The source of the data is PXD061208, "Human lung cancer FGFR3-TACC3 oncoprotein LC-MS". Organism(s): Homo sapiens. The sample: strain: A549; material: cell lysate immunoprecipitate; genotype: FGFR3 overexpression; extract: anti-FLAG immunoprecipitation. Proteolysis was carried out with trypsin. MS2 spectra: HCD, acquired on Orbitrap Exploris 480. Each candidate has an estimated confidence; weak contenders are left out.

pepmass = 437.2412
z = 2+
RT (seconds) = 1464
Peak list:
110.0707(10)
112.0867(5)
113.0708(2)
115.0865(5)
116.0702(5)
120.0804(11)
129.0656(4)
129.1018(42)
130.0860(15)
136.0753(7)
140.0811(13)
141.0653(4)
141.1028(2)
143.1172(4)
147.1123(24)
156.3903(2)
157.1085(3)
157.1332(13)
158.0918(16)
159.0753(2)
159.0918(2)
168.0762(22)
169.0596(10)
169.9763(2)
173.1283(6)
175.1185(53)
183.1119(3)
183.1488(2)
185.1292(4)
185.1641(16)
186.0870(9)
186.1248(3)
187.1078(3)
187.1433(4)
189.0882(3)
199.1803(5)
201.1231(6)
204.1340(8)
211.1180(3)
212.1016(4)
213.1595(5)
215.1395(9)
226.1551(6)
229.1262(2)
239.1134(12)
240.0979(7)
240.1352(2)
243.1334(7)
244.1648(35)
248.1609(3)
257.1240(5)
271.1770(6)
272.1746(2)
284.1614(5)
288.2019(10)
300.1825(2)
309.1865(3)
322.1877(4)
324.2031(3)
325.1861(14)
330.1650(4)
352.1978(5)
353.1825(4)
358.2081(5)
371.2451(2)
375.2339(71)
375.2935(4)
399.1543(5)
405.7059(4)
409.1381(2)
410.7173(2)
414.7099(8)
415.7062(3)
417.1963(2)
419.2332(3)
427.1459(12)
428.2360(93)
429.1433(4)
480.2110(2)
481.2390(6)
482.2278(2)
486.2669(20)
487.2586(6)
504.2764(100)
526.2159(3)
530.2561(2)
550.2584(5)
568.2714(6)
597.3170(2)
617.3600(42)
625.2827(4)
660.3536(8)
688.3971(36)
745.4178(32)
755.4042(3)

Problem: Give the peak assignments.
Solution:
175.1185,y1 +R
288.2019,y2 +L
375.2339,y3 +S
504.2764,y4 +E
617.3600,y5 +L
309.1865,y5++
688.3971,y6 +A
745.4178,y7 +G
186.0870,b2 +QG
257.1240,b3 +A
157.1085,y1-H2O
271.1770,y2-NH3
358.2081,y3-NH3
486.2669,y4-H2O
168.0762,b2-H2O
169.0596,b2-NH3
239.1134,b3-H2O
240.0979,b3-NH3
352.1978,b4-H2O
353.1825,b4-NH3
481.2390,b5-H2O
482.2278,b5-NH3
568.2714,b6-H2O
158.0918,a2
229.1262,a3
428.2360,parent-H2O++
129.0656,int(GA)
157.1332,int(AL-CO)
173.1283,int(SL-CO)
183.1119,int(SL-H2O)
185.1292,int(AL)
201.1231,int(SL)
215.1395,int(LE-CO)
243.1334,int(LE)
330.1650,int(LES)
112.0867,Imm-R-NH3

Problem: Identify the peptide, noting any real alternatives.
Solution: {"QGALESLR": "high"}

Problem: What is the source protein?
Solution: Interferon-related developmental regulator 2 (IFRD2, Q12894), residues 93 to 100.

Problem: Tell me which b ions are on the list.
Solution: b2 and b3.

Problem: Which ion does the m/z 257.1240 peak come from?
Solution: The ion b3 gives the peak at m/z 257.1240; it corresponds to the first 3 residues (QGA), charge 1+.

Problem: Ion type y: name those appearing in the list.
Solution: y1, y2, y3, y4, y5, y6 and y7.